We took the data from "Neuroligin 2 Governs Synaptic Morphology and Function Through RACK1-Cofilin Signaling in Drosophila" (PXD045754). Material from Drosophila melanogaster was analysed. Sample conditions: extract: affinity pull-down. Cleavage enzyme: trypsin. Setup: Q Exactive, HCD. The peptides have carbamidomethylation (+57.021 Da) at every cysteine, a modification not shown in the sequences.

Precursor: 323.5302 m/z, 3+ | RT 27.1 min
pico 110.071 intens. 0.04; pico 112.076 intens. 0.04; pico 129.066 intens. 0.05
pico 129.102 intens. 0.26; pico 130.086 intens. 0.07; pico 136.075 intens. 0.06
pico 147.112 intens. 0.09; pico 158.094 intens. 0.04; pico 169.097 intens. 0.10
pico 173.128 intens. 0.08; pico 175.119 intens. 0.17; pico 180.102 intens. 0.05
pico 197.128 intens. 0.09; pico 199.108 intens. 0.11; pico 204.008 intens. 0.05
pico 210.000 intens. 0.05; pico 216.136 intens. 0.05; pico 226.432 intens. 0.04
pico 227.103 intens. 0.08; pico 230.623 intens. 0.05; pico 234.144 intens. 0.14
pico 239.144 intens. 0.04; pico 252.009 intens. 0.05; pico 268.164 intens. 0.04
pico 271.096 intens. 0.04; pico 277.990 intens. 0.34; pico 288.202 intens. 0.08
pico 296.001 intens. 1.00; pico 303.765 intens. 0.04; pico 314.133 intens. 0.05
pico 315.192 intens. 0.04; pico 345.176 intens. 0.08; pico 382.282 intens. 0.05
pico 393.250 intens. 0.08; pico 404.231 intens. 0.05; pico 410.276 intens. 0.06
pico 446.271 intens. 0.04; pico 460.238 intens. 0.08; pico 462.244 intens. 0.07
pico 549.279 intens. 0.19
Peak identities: {"y1 +K": 147.11, "y2 +S": 234.14, "y4 +PE": 460.24, "y4^2+": 230.62, "b4": 410.28, "y1-H2O": 129.10, "y1-NH3": 130.09, "y2-H2O": 216.14, "y3-H2O": 345.18, "b4-NH3": 393.25, "b4-NH3^2+": 197.13, "a4": 382.28}
Candidates, best first:
  KLPAVPESK [0.99]
Modifications: none | Formula: C44H77N11O13 | Calculated mass: 967.5702 Da | Error: -1.5 ppm | Explained intensity: 27% | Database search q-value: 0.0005 | Taxon: Drosophila melanogaster | Order not fixed by the main ion series: K1-A4, P6-E7